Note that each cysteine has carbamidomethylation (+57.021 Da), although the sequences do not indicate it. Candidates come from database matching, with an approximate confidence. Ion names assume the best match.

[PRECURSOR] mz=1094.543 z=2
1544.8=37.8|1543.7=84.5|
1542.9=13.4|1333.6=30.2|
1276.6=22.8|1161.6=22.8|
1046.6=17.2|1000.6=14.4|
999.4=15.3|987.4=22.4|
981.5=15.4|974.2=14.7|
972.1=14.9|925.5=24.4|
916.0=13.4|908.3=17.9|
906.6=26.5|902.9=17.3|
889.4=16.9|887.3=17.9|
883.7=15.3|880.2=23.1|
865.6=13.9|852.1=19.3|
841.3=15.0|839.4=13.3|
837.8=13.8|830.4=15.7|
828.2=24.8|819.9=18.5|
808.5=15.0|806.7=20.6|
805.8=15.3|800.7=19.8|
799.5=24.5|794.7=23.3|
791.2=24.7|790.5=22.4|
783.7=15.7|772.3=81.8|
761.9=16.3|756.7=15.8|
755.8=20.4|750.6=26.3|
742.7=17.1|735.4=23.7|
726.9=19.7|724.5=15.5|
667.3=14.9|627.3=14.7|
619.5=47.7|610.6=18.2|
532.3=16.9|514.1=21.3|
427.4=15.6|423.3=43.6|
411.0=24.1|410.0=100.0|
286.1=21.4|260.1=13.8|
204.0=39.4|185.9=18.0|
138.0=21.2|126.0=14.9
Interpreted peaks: no ion series assigned
Rank 1: unknown
Neutral mass: 2187.071 Da

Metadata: Digestion enzyme: trypsin. MS/MS on Orbitrap Fusion, fragmentation by HCD. Expect fragment mass errors of up to 0.5 m/z.